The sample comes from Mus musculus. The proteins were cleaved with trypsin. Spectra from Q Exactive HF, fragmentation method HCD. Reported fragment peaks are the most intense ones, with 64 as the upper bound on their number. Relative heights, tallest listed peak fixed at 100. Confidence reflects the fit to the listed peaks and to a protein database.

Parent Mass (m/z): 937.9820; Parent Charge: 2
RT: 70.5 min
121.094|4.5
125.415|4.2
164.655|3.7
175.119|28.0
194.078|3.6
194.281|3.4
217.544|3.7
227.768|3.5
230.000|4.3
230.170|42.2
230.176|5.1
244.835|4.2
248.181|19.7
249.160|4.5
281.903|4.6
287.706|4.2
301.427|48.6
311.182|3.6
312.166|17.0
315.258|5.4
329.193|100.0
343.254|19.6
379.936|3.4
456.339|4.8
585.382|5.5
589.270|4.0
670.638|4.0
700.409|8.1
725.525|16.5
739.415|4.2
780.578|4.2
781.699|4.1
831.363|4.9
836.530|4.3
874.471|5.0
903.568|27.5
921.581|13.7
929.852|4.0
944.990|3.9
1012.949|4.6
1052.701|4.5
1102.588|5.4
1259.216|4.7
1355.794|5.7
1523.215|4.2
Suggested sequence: [TMT6plex]-LLEDSSLDTEVDPGR
ID confidence: confident, 99%
Other candidates: none
Modified residues: a TMT 6/10/11-plex tag on the N-terminus
Molecular formula: C76[13C]4H132N19[15N]O31
Monoisotopic mass: 1873.9472 Da
Explained intensity: 50%
Bonds covered: 8 of 14
Protein: RasGAP-activating-like protein 1 (Rasal1, Q9Z268)
Precursor neutral mass: 1873.949 Da
Identified fragments:
121.094|4.5 ?
125.415|4.2 ?
164.655|3.7 ?
175.119|28.0 y1
194.078|3.6 ?
194.281|3.4 ?
217.544|3.7 ?
227.768|3.5 ?
230.000|4.3 ?
230.170|42.2 intact tag
230.176|5.1 ?
244.835|4.2 ?
248.181|19.7 ?
249.160|4.5 ?
281.903|4.6 ?
287.706|4.2 ?
301.427|48.6 ?
311.182|3.6 y3-H2O
312.166|17.0 y3-NH3
315.258|5.4 a1
329.193|100.0 y3
343.254|19.6 b1
379.936|3.4 ?
456.339|4.8 b2
585.382|5.5 b3
589.270|4.0 ?
670.638|4.0 ?
700.409|8.1 b4
725.525|16.5 ?
739.415|4.2 ?
780.578|4.2 ?
781.699|4.1 ?
831.363|4.9 ?
836.530|4.3 ?
874.471|5.0 b6
903.568|27.5 ?
921.581|13.7 ?
929.852|4.0 ?
944.990|3.9 ?
1012.949|4.6 ?
1052.701|4.5 ?
1102.588|5.4 b8
1259.216|4.7 ?
1355.794|5.7 ?
1523.215|4.2 ?